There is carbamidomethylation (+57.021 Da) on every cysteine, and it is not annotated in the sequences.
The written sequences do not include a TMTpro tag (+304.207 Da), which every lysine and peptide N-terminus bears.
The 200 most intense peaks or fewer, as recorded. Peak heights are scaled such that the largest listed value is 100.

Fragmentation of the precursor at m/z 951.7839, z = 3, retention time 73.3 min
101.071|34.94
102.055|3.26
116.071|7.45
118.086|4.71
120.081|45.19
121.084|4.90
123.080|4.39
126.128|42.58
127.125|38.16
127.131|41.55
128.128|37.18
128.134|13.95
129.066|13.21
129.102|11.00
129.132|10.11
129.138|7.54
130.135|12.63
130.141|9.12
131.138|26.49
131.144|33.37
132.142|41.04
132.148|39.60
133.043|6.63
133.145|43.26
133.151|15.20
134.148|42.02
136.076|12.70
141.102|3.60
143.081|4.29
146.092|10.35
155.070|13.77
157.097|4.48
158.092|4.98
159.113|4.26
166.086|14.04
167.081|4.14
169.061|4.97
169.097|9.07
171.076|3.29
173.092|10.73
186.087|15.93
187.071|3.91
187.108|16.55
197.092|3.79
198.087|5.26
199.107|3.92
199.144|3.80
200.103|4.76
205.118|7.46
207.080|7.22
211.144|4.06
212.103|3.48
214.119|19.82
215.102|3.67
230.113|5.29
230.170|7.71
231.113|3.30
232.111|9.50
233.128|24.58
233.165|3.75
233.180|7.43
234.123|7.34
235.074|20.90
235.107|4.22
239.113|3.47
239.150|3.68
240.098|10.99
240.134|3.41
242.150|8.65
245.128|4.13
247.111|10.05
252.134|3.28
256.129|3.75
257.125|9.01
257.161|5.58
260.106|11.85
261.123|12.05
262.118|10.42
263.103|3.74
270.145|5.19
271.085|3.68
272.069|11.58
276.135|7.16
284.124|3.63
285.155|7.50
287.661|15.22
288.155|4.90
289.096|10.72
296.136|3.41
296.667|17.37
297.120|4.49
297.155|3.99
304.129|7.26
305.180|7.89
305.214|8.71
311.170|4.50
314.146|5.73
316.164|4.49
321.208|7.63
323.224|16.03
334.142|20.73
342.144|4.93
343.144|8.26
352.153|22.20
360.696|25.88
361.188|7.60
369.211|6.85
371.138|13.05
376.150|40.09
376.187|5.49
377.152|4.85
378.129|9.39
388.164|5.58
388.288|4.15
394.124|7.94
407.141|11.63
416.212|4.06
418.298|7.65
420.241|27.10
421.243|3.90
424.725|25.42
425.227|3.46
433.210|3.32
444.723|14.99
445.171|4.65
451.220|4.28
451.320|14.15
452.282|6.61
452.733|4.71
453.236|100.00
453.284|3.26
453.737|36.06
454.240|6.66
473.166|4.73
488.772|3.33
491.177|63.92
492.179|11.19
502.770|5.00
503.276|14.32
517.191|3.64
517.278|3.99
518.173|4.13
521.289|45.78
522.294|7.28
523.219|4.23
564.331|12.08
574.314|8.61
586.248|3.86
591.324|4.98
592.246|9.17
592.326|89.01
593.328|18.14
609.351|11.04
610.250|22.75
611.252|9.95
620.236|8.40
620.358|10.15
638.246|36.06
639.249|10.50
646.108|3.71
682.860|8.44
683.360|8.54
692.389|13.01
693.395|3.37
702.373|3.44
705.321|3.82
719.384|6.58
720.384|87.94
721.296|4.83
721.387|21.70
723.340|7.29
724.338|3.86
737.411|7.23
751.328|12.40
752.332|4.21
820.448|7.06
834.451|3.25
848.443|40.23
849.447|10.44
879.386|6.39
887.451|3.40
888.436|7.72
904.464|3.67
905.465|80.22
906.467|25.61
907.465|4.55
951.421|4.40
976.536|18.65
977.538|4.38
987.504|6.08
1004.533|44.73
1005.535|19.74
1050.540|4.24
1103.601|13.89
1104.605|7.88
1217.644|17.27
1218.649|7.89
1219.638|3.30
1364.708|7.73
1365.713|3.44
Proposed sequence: DTAQQGVVNFPYDDFIQCVM[+15.9949]SV [99%]
Mods: oxidation on M20
Elemental formula: C119[13C]7H190N28[15N]2O41S2
Precursor error: -0.8 ppm
Cleavages seen: 14 of 21
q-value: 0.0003
Protein: Sorcin (SRI, P30626)
Residues: 177-198
Precursor neutral mass: 2852.330 Da
Annotated peaks: 118.086 = y1, 205.118 = y2, 352.153 = y3, 451.220 = y4, 420.241 = b1, 521.289 = b2, 592.326 = b3, 720.384 = b4, 848.443 = b5, 905.465 = b6, 1004.533 = b7, 1103.601 = b8, 1217.644 = b9, 1364.708 = b10, 187.108 = y2-18, 288.155 = y3-64, 334.142 = y3-18, 433.210 = y4-18, 721.296 = y6-18, 503.276 = b2-18, 574.314 = b3-18, 702.373 = b4-18, 887.451 = b6-18, 888.436 = b6-17, 987.504 = b7-17, 564.331 = a3, 692.389 = a4, 820.448 = a5, 976.536 = a7, 285.155 = internal-QGV, 314.146 = internal-QQG, 361.188 = internal-VNF, 376.150 = internal-PYD, 376.187 = internal-DFI, 378.129 = internal-DDF, 388.164 = internal-QCV, 394.124 = internal-YDD, 407.141 = internal-CVM[+15.9949], 491.177 = internal-PYDD, 523.219 = internal-FPYD, 638.246 = internal-PYDDF, 751.328 = internal-PYDDFI, 101.071 = imm Q, 120.081 = imm F, 133.043 = imm C(cam), 136.076 = imm Y, 305.214 = tag ion, 126.128 = reporter, 127.125 = reporter, 127.131 = reporter, 128.128 = reporter, 128.134 = reporter, 129.132 = reporter, 129.138 = reporter, 130.135 = reporter, 130.141 = reporter, 131.138 = reporter, 131.144 = reporter, 132.142 = reporter, 132.148 = reporter, 133.145 = reporter, 133.151 = reporter, 134.148 = reporter, 121.084 = imm F M+1, 377.152 = internal-PYD M+1, 421.243 = b1 M+1, 492.179 = internal-PYDD M+1, 522.294 = b2 M+1, 593.328 = b3 M+1, 639.249 = internal-PYDDF M+1, 693.395 = a4 M+1, 721.387 = b4 M+1, 752.332 = internal-PYDDFI M+1, 849.447 = b5 M+1, 906.467 = b6 M+1, 907.465 = b6 M+2, 977.538 = a7 M+1, 1005.535 = b7 M+1, 1104.605 = b8 M+1, 1218.649 = b9 M+1, 1365.713 = b10 M+1

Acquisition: The sample derives from Homo sapiens. Time-resolved IMPRINTS-CETSA was used to profile changes in protein thermal stability and abundance in HEK293 cells treated with urolithin. Cells from three biological replicates treated with DMSO or urolithin for 30 min, 2 h, 6 h and 12 h were heated and multiplexed with TMT16 labels, and each multiplex was fractionated before LC-MS. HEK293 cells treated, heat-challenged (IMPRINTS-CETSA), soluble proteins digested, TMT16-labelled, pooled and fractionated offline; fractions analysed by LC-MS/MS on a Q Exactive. Proteolytic enzyme: trypsin. These are HCD spectra acquired on Q Exactive.